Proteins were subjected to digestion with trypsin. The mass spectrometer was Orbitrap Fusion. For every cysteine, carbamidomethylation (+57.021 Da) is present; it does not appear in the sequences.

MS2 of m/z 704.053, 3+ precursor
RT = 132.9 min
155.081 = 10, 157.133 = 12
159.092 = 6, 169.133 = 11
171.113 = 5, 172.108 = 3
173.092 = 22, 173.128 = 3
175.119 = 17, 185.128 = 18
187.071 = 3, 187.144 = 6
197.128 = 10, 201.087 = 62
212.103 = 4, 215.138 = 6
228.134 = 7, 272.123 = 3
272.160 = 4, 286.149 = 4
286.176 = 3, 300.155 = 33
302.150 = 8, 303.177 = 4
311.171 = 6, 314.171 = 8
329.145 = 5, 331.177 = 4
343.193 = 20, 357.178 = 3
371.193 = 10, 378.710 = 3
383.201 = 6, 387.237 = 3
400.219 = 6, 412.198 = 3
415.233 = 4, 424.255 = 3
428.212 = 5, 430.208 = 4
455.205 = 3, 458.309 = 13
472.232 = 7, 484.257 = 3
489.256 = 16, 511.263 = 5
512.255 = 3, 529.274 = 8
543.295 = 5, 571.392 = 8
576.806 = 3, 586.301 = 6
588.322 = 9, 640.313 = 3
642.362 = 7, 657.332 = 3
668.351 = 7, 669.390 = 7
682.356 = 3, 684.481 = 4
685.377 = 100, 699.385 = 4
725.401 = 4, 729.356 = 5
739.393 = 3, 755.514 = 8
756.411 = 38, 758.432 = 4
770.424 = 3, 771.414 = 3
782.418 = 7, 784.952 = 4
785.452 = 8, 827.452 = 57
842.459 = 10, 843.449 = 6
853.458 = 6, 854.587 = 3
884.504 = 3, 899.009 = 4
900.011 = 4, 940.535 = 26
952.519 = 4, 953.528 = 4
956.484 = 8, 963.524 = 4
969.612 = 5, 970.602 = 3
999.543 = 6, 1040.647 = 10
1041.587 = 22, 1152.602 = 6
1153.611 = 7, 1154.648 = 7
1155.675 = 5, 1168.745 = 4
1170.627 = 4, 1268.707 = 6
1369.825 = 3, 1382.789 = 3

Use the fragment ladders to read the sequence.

Given a precursor m/z of 704.053 and a charge of 3+, the neutral mass equals 2109.137 Da.

y ladder as read from the C-terminus, with water plus a proton (19.018) as the base:
y1 175.119: +156.101 = R
y2 303.177: +128.058 = Q
y3 489.256: +186.079 = W
y4 588.322: +99.066 = V
y5 685.377: +97.055 = P
y6 756.411: +71.034 = A
y7 827.452: +71.041 = A
y8 940.535: +113.083 = L/I
y9 1041.587: +101.052 = T
y11 1268.707: +227.120 = a gap that fits A + R, or L/I + N, or Q + V (order open)
Last y -> MH+ (whole peptide): 841.44 = an open gap

We read the b series from the N-terminus, starting from a proton (1.007):
b2 201.087: +200.080 = a gap that fits A + E (order open)
b3 300.155: +99.068 = V
b4 371.193: +71.038 = A
b5 428.212: +57.019 = G
b ion 729.356: +301.144 = an open gap
b ion 956.484: +227.128 = a gap that fits A + R, or L/I + N, or Q + V (order open)
b ion 1170.627: +214.143 = a gap that fits L/I + T (order open)

Joining the ladders at b 729.356 and y 1268.707: 113.09 = L/I
Joining the ladders at b 956.484 and y 1268.707: 114.04 = N
Joining the ladders at b 956.484 and y 1041.587: 113.08 = L/I

Sequence with mass gaps: [200.080]VAG[301.144]LNLTLAAPVWQR. I and L are not distinguished.

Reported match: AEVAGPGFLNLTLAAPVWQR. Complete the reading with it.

200.080: AE, 200.080 by calculation
301.144: PGF, 301.143 by calculation
The peptide's calculated mass is 2109.137 Da.

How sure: almost certain
Fragment matches: y1+ +R (175.119), y2+ +Q (303.177), y3+ +W (489.256), y4+ +V (588.322), y5+ +P (685.377), y5++ (343.193), y6+ +A (756.411), y6++ (378.710), y7+ +A (827.452), y8+ +L (940.535), y9+ +T (1041.587), y11+ +NL (1268.707), b2+ +AE (201.087), b3+ +V (300.155), b4+ +A (371.193), b5+ +G (428.212), b8+ +PGF (729.356), b10+ +LN (956.484), b12+ +LT (1170.627), y2-NH3+ (286.149), y3-NH3+ (472.232), y5-NH3+ (668.351), y6-NH3+ (739.393), b12-H2O+ (1152.602), a2+ (173.092), a3+ (272.160), a5+ (400.219), int. GP (155.081), int. PV-CO (169.133), int. VA (171.113), int. LT-CO (187.144), int. PV (197.128), int. GPG (212.103), int. LT (215.138), int. LN (228.134), int. TLA (286.176), int. PGF (302.150), int. EVAG (357.178), int. PGFL (415.233), int. PVWQ (511.263), int. PGFLN (529.274), int. PGFLNL (642.362), W immonium (159.092), b12-H2O+ isotope (1153.611)
Likely co-fragmented peptide: LAELDAEAEKADVAILGLIR (3+, m/z 704.06): b2+ (185.128), b3+ (314.171), y4+ (458.309), y5+ (571.392), y7+ (755.514), y8+ (854.587), y9+ (969.612), y10+ (1040.647), y11+ (1168.745)